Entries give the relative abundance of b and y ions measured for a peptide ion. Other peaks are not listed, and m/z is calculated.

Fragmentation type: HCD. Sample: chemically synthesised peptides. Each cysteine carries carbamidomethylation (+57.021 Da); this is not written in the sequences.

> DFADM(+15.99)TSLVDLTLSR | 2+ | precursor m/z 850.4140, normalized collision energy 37
175.119 -- 47 y1
262.151 -- 25 y2
263.103 -- 65 b2
334.140 -- 13 b3
375.235 -- 17 y3
476.283 -- 32 y4
589.367 -- 100 y5
704.394 -- 63 y6
803.462 -- 75 y7
916.546 -- 46 y8
1003.578 -- 64 y9
1104.626 -- 53 y10

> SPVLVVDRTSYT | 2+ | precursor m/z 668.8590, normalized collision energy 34
120.066 -- 4 y1
185.092 -- 55 b2
283.129 -- 6 y2
284.160 -- 86 b3
397.245 -- 37 b4
471.209 -- 1 y4
484.282 -- 2 b9 2+
496.313 -- 10 b5
595.381 -- 1 b6
625.343 -- 2 y11 2+
627.310 -- 21 y5
710.408 -- 1 b7
742.337 -- 23 y6
841.405 -- 81 y7
866.509 -- 2 b8
940.473 -- 100 y8
967.557 -- 2 b9
1053.557 -- 86 y9
1152.626 -- 27 y10
1217.652 -- 1 b11
1249.679 -- 1 y11

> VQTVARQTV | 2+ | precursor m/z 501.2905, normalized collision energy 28
118.086 -- 2 y1
219.134 -- 3 y2
228.134 -- 36 b2
329.182 -- 8 b3
337.203 -- 1 y6 2+
347.193 -- 1 y3
387.727 -- 1 y7 2+
392.227 -- 1 b7 2+
428.250 -- 1 b4
442.751 -- 17 b8 2+
451.756 -- 3 y8 2+
499.287 -- 1 b5
503.294 -- 5 y4
574.331 -- 20 y5
655.389 -- 2 b6
673.399 -- 19 y6
774.447 -- 100 y7
783.447 -- 3 b7
884.495 -- 2 b8
902.505 -- 4 y8

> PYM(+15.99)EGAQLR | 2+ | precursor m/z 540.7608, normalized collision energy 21
175.119 -- 12 y1
261.123 -- 69 b2
288.203 -- 8 y2
408.159 -- 48 b3
410.703 -- 17 y7 2+
416.262 -- 11 y3
487.299 -- 8 y4
492.234 -- 59 y8 2+
537.201 -- 30 b4
544.320 -- 53 y5
594.223 -- 4 b5
665.260 -- 6 b6
673.363 -- 53 y6
793.319 -- 3 b7
820.398 -- 100 y7
906.403 -- 6 b8
983.461 -- 24 y8

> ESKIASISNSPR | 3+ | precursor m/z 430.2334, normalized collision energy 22
173.092 -- 3 b3 2+
175.119 -- 5 y1
217.082 -- 3 b2
237.127 -- 4 y4 2+
272.172 -- 13 y2
280.643 -- 20 y5 2+
337.185 -- 10 y6 2+
359.204 -- 25 y3
408.727 -- 4 b8 2+
416.220 -- 4 y8 2+
473.247 -- 53 y4
509.264 -- 7 b10 2+
560.279 -- 100 y5
616.330 -- 16 b6
673.363 -- 11 y6
729.414 -- 7 b7

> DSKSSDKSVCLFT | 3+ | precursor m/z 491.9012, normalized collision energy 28
120.066 -- 100 y1
203.066 -- 5 b2
267.134 -- 17 y2
331.161 -- 6 b3
418.193 -- 9 b4
467.727 -- 5 b9 2+
505.225 -- 5 b5
547.743 -- 34 b10 2+
604.285 -- 41 b11 2+
620.252 -- 10 b6
677.819 -- 7 b12 2+
748.347 -- 5 b7
934.448 -- 4 b9
1094.478 -- 3 b10
1207.562 -- 2 b11

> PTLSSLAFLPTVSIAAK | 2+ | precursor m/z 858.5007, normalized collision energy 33
147.113 -- 43 y1
199.108 -- 60 b2
218.150 -- 9 y2
289.187 -- 11 y3
312.192 -- 25 b3
399.224 -- 28 b4
402.271 -- 13 y4
486.256 -- 12 b5
489.303 -- 25 y5
588.372 -- 19 y6
786.472 -- 100 y8
899.556 -- 48 y9
1046.625 -- 50 y10
1117.662 -- 41 y11

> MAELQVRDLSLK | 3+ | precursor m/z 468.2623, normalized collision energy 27
147.113 -- 6 y1
203.085 -- 8 b2
260.197 -- 2 y2
332.127 -- 2 b3
347.229 -- 1 y3
366.224 -- 1 y6 2+
415.758 -- 1 y7 2+
460.313 -- 5 y4
479.788 -- 3 y8 2+
536.330 -- 15 y9 2+
575.340 -- 1 y5
600.851 -- 49 y10 2+
636.370 -- 100 y11 2+
731.441 -- 1 y6
830.509 -- 1 y7
958.568 -- 1 y8
1071.652 -- 1 y9
1143.583 -- 1 b10